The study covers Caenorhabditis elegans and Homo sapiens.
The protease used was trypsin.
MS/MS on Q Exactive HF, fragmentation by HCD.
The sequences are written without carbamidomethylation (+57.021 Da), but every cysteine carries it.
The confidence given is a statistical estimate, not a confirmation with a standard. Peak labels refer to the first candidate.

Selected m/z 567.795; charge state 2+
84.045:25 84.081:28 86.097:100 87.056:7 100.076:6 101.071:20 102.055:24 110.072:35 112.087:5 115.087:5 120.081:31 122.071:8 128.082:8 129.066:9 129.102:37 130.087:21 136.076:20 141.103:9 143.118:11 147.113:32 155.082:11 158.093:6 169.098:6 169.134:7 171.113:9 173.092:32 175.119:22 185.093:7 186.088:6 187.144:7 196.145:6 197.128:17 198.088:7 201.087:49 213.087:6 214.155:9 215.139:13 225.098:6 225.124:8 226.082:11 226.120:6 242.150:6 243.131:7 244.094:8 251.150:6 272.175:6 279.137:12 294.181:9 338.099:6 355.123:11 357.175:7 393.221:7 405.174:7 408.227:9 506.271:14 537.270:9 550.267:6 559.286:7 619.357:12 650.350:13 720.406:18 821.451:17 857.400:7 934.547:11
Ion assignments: 84.045 imm(E-H2O) | 84.081 imm(K-NH3) | 86.097 imm(L/I) | 87.056 imm(N) | 101.071 a1 | 102.055 imm(E) | 120.081 imm(F) | 129.102 y1-H2O | 130.087 y1-NH3 | 147.113 y1 | 225.098 b2-H2O | 226.082 b2-NH3 | 294.181 y2 | 355.123 b3-NH3 | 357.175 internal NEL | 408.227 y3 | 537.270 y4 | 559.286 p-NH3 2+ | 650.350 y5
ID: QNELLENFK [firm]
Modified residues: none | Elemental formula: C50H79N13O17 | Calculated mass: 1133.5717 Da | Share of listed intensity explained: 45% | Bond coverage: 5 of 8 | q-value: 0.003 | Protein: Cation efflux protein cytoplasmic domain-containing protein (CELE_R02F11.3, Q5ZR77) | Location: 88-96 | Neutral mass: 1133.575 Da | Residues the ladder does not order: Q1-L4